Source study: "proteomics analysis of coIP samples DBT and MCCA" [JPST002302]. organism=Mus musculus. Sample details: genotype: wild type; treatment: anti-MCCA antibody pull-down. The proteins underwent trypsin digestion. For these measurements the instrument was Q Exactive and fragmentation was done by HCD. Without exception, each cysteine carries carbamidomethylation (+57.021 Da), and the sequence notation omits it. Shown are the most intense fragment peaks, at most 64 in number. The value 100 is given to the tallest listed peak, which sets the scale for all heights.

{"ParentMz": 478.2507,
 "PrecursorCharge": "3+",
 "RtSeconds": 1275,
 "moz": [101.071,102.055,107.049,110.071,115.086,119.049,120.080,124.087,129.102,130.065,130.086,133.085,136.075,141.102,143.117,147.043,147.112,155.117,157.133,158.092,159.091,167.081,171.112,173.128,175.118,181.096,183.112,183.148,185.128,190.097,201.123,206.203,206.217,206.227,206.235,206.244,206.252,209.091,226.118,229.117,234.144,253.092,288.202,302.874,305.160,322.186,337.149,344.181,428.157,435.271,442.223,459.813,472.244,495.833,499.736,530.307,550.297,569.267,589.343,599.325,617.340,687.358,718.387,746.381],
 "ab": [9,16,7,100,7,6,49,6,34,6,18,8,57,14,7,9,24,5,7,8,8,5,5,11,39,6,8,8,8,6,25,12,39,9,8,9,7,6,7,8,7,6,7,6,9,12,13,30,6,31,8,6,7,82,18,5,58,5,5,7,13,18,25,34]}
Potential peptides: {"[+26.0157]-RIFSSEHDIFR": "75%"}
Precursor neutral mass: 1431.730 Da
Labelled peaks:
* 102.055 = immonium E
* 110.071 = immonium H
* 120.080 = immonium F
* 158.092 = y1-17
* 175.118 = y1
* 201.123 = DI-28 internal
* 229.117 = DI internal
* 253.092 = HD internal
* 305.160 = y2-17
* 322.186 = y2
* 344.181 = y5^2
* 435.271 = y3
* 442.223 = b7^2
* 472.244 = precursor-18^3
* 499.736 = b8^2
* 530.307 = b4
* 550.297 = y4
* 569.267 = y9^2
* 589.343 = a5
* 599.325 = b5-18
* 617.340 = b5
* 687.358 = y5
* 718.387 = a6
* 746.381 = b6